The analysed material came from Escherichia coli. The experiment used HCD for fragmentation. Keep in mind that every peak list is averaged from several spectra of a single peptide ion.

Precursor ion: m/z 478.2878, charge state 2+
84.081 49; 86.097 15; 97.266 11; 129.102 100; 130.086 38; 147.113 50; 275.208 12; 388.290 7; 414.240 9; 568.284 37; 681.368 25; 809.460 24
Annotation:
84.08 → imm. K-NH3
86.10 → imm. L/I
129.10 → y1-H2O
130.09 → y1-NH3
147.11 → y1
275.21 → y2
388.29 → y3
568.28 → b5
681.37 → b6
809.46 → b7
Interpretation: PRANEIKK, probability 90%
PTMs: none
Species: Escherichia coli